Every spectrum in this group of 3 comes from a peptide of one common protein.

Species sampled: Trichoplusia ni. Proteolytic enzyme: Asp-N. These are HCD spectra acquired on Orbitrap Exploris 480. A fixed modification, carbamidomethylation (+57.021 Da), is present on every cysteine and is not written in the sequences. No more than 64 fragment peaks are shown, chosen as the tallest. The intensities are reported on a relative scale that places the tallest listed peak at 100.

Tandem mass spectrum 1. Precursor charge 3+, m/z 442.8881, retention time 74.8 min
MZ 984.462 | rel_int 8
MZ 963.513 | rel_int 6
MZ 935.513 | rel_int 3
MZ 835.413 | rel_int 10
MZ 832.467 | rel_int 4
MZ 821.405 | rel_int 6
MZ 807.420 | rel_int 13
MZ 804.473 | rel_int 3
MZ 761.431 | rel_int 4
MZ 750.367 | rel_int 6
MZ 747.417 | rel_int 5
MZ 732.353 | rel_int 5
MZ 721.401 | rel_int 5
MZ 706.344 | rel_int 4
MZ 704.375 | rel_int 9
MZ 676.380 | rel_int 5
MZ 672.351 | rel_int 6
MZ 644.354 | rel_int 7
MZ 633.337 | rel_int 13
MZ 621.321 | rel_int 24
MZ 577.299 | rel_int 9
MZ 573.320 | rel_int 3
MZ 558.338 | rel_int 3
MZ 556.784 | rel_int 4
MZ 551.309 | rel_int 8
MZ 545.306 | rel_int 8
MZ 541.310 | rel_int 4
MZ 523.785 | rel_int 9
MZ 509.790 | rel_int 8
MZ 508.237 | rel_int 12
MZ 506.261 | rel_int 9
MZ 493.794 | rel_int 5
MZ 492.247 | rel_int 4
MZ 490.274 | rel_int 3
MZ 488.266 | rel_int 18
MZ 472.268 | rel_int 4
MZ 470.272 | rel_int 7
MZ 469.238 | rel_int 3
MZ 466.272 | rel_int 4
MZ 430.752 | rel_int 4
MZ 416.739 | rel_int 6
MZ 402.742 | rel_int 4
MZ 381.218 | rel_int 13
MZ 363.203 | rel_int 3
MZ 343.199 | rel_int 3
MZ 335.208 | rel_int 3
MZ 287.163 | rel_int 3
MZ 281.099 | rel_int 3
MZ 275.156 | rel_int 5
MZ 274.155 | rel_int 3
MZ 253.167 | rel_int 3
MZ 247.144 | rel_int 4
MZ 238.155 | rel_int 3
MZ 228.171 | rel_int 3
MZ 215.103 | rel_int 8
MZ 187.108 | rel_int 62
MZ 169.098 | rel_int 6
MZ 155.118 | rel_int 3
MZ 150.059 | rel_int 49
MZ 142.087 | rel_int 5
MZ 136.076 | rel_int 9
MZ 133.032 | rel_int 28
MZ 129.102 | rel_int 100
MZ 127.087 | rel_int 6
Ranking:
* DVKYAELRAMM (high)
Interpreted peaks:
136.076 → imm. Y
150.059 → y1
187.108 → a2
215.103 → b2
228.171 → internal VK
281.099 → y2
343.199 → b3
363.203 → internal KYA
470.272 → internal AELR
472.268 → internal LRAM
488.266 → b8++
492.247 → internal KYAE
506.261 → b4
508.237 → y4
523.785 → b9++
556.784 → y9++
577.299 → b5
621.321 → y5
706.344 → b6
732.353 → y6-H2O
750.367 → y6
821.405 → y7
984.462 → y8

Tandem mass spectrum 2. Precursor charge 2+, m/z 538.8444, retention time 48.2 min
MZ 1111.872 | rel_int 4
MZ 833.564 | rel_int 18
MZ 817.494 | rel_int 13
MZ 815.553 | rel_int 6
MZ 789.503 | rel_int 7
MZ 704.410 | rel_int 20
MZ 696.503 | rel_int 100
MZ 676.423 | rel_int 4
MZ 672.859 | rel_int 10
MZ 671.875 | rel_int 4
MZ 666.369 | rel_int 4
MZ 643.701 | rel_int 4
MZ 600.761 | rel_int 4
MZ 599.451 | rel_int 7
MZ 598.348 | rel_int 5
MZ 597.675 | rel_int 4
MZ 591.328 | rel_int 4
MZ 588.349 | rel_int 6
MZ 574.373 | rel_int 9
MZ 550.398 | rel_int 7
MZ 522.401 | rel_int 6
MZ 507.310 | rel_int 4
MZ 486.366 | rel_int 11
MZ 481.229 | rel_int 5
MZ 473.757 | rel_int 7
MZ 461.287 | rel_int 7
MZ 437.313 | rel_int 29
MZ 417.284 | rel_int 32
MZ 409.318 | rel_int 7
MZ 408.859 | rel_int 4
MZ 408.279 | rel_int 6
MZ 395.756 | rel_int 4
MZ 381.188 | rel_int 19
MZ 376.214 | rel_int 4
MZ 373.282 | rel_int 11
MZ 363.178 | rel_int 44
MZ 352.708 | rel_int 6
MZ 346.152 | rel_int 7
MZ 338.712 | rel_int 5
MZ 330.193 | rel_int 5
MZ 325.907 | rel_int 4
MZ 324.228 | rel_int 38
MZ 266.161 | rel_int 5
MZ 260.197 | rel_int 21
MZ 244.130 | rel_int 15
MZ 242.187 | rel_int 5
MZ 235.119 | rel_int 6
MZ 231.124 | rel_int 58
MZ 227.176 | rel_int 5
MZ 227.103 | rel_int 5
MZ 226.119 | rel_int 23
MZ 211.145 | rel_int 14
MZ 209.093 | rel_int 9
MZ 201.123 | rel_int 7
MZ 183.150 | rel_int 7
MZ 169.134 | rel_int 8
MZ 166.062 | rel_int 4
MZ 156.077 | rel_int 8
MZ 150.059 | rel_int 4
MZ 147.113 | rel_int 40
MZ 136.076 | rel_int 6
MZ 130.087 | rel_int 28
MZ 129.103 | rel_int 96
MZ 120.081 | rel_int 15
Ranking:
* DKHPIIILK (high)
Interpreted peaks:
129.103 → y1-H2O
130.087 → y1-NH3
147.113 → y1
183.150 → internal PI-CO
211.145 → internal PI
226.119 → b2-H2O
227.103 → b2-NH3
227.176 → internal II
235.119 → internal HP
242.187 → y2-H2O
244.130 → b2
260.197 → y2
266.161 → internal KH
324.228 → internal PII
352.708 → b6++
363.178 → b3-H2O
373.282 → y3
381.188 → b3
417.284 → y7++
437.313 → internal PIII
461.287 → internal HPII
486.366 → y4
550.398 → internal PIIIL
591.328 → b5
599.451 → y5
696.503 → y6
704.410 → b6
789.503 → a7
817.494 → b7
833.564 → y7

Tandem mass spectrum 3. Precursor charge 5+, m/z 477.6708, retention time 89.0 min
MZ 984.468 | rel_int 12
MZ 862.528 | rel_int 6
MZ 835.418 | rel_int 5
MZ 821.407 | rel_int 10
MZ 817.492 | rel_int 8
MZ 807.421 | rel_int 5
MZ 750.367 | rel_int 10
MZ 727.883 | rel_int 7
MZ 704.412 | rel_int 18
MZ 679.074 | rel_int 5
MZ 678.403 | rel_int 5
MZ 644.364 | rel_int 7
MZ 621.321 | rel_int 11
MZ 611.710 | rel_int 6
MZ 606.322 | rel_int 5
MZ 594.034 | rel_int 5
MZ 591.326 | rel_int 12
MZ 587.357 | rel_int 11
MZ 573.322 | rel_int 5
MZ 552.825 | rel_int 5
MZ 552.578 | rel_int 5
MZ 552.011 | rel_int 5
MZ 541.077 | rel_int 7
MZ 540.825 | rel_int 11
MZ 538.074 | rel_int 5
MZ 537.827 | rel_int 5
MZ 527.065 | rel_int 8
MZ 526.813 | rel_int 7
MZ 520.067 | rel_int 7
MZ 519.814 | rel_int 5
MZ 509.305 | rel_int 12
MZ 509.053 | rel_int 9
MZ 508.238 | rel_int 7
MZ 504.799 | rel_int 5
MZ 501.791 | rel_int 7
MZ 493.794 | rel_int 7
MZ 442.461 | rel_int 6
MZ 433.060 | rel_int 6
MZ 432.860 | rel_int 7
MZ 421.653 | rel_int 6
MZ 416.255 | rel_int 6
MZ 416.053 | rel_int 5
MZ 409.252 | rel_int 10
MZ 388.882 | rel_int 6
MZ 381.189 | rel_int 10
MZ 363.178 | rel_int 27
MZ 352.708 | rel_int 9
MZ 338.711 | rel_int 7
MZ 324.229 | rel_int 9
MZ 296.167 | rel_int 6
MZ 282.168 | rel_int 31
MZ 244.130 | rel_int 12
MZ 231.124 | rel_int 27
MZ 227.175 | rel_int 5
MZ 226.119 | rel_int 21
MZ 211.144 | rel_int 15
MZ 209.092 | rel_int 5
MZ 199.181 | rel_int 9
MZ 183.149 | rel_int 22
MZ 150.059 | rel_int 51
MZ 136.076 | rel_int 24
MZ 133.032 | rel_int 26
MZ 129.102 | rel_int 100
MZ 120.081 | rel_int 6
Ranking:
* DKHPIIILKDVKYAELRAMM (high)
Interpreted peaks:
136.076 → imm. Y
150.059 → y1
226.119 → b2-H2O
244.130 → b2
296.167 → b5++
324.229 → internal PII
352.708 → b6++
363.178 → b3-H2O
381.189 → b3
409.252 → b7++
508.238 → y4
573.322 → b5-H2O
587.357 → b10++
591.326 → b5
606.322 → y10++
621.321 → y5
678.403 → b17+++
704.412 → b6
727.883 → y12++
750.367 → y6
817.492 → b7
821.407 → y7
984.468 → y8

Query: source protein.
Longitudinals lacking protein-like isoform X1 (LOC113498135, A0A7E5VZW9).

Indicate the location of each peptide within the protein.
DKHPIIILK (66-74), DKHPIIILKDVKYAELRAMM (66-85), DVKYAELRAMM (75-85).

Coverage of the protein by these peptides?
4%, that is 20 of 492 residues.